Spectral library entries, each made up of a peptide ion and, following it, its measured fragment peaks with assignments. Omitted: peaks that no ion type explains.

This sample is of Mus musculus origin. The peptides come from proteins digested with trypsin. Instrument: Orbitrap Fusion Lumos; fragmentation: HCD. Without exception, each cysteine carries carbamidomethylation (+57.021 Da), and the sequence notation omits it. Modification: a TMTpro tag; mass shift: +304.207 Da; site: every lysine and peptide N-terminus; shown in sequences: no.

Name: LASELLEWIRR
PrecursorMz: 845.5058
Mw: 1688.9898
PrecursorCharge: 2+
data:
- [159.09, 123, "imm(W)"]
- [175.12, 940, "y1"]
- [305.21, 228, "cleaved tag"]
- [390.30, 125, "a1"]
- [418.30, 403, "b1"]
- [489.34, 139, "b2"]
- [630.38, 163, "y4"]
- [705.41, 167, "b4"]
- [758.45, 186, "b10 2+"]
- [818.49, 174, "b5"]
- [836.50, 195, "precursor-H2O 2+"]
- [836.99, 1000, "precursor-NH3 2+"]
- [931.58, 160, "b6"]
- [985.60, 104, "y7"]
- [1060.62, 331, "b7"]
- [1359.77, 109, "b9"]
- [1360.77, 130, "b9 iso1"]
- [1515.88, 322, "b10"]
Est. probability: 0.99

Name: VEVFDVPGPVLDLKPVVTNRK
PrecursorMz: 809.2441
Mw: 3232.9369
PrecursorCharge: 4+
data:
- [120.08, 156, "imm(F)"]
- [155.08, 60, "internal-PG"]
- [263.10, 123, "internal-FD"]
- [305.21, 87, "cleaved tag"]
- [351.20, 84, "internal-VPGP"]
- [404.28, 178, "b1"]
- [451.32, 53, "y1"]
- [533.33, 302, "b2"]
- [555.04, 83, "y9 3+"]
- [559.36, 102, "y7 2+"]
- [579.32, 76, "internal-PGPVLD"]
- [632.40, 413, "b3"]
- [696.45, 109, "y13 3+"]
- [715.45, 59, "y14 3+"]
- [747.80, 520, "y15 3+"]
- [775.51, 73, "y8 2+"]
- [779.46, 95, "b4"]
- [832.05, 172, "y9 2+"]
- [889.56, 146, "y10 2+"]
- [894.49, 1000, "b5"]
- [946.11, 105, "y11 2+"]
- [965.57, 65, "a6"]
- [993.56, 337, "b6"]
- [1044.16, 177, "y13 2+"]
- [1072.68, 133, "y14 2+"]
- [1117.70, 307, "y7"]
- [1121.20, 351, "y15 2+"]
Est. probability: 0.99